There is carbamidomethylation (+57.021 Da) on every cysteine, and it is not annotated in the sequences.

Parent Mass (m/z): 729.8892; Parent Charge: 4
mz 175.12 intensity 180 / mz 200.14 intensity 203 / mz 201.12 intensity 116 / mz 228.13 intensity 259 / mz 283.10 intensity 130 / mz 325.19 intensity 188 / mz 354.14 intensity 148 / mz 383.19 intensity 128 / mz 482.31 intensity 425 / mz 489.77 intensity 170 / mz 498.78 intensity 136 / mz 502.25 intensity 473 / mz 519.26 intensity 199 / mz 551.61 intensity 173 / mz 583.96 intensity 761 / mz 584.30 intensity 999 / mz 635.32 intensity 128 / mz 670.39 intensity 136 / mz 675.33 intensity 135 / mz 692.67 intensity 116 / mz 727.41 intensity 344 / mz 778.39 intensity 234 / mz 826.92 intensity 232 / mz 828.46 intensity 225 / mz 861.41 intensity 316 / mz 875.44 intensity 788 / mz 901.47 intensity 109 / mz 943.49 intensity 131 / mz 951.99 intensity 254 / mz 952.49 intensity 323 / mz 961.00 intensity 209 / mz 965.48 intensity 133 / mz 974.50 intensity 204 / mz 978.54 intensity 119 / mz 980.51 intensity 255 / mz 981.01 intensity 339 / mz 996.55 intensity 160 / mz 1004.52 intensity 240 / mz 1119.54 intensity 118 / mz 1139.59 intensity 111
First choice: EASIVVSVLHGVHSGPSYTPATGSTPPIR
Match confidence: uncertain
Neutral mass: 2915.528 Da
Fragment annotation: y1 (175.12), y4 (482.31), y6 (670.39), y7 (727.41), y8 (828.46), y10 (996.55), y10++ (498.78), b19++ (961.00), y10-H2O (978.54), y10-H2O++ (489.77), b4-H2O (383.19), b18-H2O++ (901.47), b19-H2O++ (951.99), b19-H2O++ iso1 (952.49)

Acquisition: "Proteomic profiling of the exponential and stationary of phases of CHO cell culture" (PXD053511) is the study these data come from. The biological source of the sample is Cricetulus griseus. Recorded for this sample: strain: CHO-K1GS (non-antibody producing); material: cell pellet; medium: CD FortiCHO with 4 mM L-glutamine; treatment: cycloheximide before harvest; dose: 100 µg/ml for 5 min; time: 96 h (exponential phase). Digestion protease: trypsin. Instrument: Orbitrap Eclipse; fragmentation: HCD.